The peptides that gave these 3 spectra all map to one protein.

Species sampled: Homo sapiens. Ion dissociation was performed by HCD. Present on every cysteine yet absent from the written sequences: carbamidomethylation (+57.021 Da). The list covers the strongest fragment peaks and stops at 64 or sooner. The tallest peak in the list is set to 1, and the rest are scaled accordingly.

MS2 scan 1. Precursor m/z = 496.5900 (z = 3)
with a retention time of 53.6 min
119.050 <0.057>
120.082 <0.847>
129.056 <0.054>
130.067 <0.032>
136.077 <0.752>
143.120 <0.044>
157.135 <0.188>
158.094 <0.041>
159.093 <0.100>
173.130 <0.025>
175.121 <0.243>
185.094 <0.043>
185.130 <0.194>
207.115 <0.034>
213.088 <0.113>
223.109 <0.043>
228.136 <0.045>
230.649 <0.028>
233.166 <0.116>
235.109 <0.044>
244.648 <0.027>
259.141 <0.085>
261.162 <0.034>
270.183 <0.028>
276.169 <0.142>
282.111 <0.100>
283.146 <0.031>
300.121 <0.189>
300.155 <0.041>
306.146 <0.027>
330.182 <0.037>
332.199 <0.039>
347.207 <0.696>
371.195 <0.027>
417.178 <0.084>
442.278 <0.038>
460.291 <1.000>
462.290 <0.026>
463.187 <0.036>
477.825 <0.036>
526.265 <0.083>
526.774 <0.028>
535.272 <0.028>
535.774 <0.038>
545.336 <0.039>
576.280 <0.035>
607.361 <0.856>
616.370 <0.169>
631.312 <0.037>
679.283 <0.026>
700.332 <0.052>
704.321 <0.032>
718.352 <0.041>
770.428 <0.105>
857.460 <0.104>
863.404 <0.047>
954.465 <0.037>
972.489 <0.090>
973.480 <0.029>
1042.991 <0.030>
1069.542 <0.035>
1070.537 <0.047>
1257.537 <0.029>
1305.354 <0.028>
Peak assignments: 175.121: y1; 276.169: y2; 347.207: y3; 460.291: y4; 230.649: y4++; 607.361: y5; 770.428: y6; 857.460: y7; 972.489: y8; 1069.542: y9; 535.272: y9++; 185.130: b2; 332.199: b3; 631.312: b6; 718.352: b7; 158.094: y1-NH3; 259.141: y2-NH3; 330.182: y3-NH3; 442.278: y4-H2O; 526.265: y9-H2O++; 700.332: b7-H2O; 863.404: b8-H2O; 157.135: a2; 185.094: int(SP); 207.115: int(FS-CO); 213.088: int(PD); 233.166: int(FL-CO); 235.109: int(FS); 261.162: int(FL); 282.111: int(SPD-H2O); 300.121: int(SPD); 306.146: int(AFS); 463.187: int(PDSY); 120.082: immonium F; 136.077: immonium Y; 535.774: y9++ isotope; 1070.537: y9 isotope
Candidate: LAFSPDSYFLATR
Certainty: probable

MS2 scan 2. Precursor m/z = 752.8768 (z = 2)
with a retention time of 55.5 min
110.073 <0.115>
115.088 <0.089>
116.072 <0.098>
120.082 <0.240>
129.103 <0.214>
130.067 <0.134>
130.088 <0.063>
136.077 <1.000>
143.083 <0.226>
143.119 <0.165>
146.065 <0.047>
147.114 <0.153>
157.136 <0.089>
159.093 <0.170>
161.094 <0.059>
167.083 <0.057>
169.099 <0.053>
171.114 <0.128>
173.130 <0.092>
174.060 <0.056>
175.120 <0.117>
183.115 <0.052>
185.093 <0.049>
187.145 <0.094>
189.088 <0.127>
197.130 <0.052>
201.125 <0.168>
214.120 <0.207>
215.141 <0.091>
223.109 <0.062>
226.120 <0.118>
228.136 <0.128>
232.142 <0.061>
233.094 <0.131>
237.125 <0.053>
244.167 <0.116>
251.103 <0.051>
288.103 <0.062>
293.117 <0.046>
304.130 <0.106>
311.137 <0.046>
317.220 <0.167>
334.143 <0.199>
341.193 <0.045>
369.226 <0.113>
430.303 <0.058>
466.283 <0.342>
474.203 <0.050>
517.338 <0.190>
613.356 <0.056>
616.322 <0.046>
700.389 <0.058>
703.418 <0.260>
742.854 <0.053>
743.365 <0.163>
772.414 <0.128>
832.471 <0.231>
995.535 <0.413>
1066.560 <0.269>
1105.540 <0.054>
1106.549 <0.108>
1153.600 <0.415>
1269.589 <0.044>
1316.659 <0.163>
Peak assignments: 147.114: y1; 317.220: y3; 430.303: y4; 517.338: y5; 703.418: y6; 832.471: y7; 995.535: y8; 1066.560: y9; 1153.600: y10; 1316.659: y11; 189.088: b2; 129.103: y1-H2O; 130.088: y1-NH3; 334.143: b3-H2O; 161.094: a2; 143.119: int(LG-CO); 171.114: int(LG); 173.130: int(SL-CO); 183.115: int(SL-H2O); 201.125: int(SL); 223.109: int(YS-CO); 233.094: int(YS-H2O); 251.103: int(YS); 293.117: int(YE); 136.077: immonium Y; 159.093: immonium W
Candidate: STYSAYEWSLGIK
Certainty: confident

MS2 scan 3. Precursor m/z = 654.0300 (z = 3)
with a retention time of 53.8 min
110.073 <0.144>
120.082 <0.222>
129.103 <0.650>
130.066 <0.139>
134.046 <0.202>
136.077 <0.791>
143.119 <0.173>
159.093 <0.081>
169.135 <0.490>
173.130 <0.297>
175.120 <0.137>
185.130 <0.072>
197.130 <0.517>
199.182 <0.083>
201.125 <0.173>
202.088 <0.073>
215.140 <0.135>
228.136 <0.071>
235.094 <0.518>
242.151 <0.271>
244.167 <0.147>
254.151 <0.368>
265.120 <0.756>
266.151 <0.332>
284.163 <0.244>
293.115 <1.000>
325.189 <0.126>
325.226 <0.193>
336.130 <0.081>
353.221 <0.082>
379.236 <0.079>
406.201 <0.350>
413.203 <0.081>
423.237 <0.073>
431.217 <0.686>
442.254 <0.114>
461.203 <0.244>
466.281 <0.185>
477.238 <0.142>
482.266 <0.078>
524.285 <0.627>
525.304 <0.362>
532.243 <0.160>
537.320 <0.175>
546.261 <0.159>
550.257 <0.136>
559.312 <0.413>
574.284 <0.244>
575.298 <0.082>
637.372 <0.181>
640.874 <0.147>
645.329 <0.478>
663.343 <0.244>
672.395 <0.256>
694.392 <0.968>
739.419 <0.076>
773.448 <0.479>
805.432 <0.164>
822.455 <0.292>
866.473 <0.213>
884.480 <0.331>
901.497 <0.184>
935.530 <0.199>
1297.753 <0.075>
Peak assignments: 134.046: y1; 235.094: y2; 431.217: y4; 559.312: y5; 672.395: y6; 773.448: y7; 1297.753: y12; 293.115: b2; 406.201: b3; 477.238: b4; 663.343: b6; 413.203: y4-H2O; 884.480: y8-NH3; 442.254: y8-H2O++; 546.261: b5-H2O; 645.329: b6-H2O; 265.120: a2; 169.135: int(VP-CO); 173.130: int(SL-CO); 185.130: int(IA); 197.130: int(VP); 201.125: int(SL); 215.140: int(TL); 242.151: int(LQ); 266.151: int(SVP-H2O); 284.163: int(SVP); 325.226: int(KPV); 525.304: int(PVSLQ); 136.077: immonium Y
Candidate: YEIASVPVSLQTLKPVTD
Certainty: confident

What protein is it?
WD repeat-containing protein WRAP73 (WRAP73, Q9P2S5).

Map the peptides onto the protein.
STYSAYEWSLGIK (215-227), YEIASVPVSLQTLKPVTD (308-325), LAFSPDSYFLATR (336-348).

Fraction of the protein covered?
covered=44; length=460 residues; coverage=10%